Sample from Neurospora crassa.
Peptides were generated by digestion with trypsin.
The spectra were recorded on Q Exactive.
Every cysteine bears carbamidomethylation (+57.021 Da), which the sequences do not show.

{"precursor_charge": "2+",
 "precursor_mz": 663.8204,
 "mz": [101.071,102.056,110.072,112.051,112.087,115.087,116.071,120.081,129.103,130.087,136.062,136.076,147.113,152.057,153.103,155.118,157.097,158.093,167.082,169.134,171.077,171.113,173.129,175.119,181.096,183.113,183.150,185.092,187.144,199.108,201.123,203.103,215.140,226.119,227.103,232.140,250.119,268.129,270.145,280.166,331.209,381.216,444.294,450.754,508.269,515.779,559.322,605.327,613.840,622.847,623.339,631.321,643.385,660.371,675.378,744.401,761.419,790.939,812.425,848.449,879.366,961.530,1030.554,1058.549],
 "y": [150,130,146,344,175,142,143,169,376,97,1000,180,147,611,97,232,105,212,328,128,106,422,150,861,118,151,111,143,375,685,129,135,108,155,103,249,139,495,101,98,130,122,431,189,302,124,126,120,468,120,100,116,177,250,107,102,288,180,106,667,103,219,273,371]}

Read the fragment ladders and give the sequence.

Given a precursor m/z of 663.8204 and a charge of 2+, the neutral mass equals 1325.626 Da.

y ladder from the C-terminus, baseline water + proton = 19.018:
y1 175.119: +156.101 = R
y2 232.140: +57.021 = G
y3 331.209: +99.069 = V
y4 444.294: +113.085 = L/I
y5 559.322: +115.028 = D
y6 660.371: +101.049 = T
y7 761.419: +101.048 = T
y8 848.449: +87.030 = S
y9 961.530: +113.081 = L/I
Gap between the last y ion and the whole peptide (MH+): 365.10 = a gap (residues unknown)

From these steps alone: (365.10 Da)LSTTDLVGR. Mass does not tell L from I, so L stands for either.

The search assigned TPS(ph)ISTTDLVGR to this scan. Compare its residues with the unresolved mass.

365.10 = TPS(ph) (calculated 365.099)
Total: 1325.623 Da calculated, 1325.626 Da from the precursor.

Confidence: 99%
Fragment matches: 175.119 (y1) | 199.108 (b2) | 848.449 (y8) | 268.129 (b3-H3PO4) | 444.294 (y4) | 171.113 (a2) | 761.419 (y7) | 1030.554 (y10-H3PO4) | 660.371 (y6) | 232.140 (y2) | 961.530 (y9) | 158.093 (y1-NH3) | 112.087 (R-NH3 immonium) | 331.209 (y3) | 559.322 (y5) | 515.779 (y10-H3PO4++) | 381.216 (y7++) | 181.096 (b2-H2O)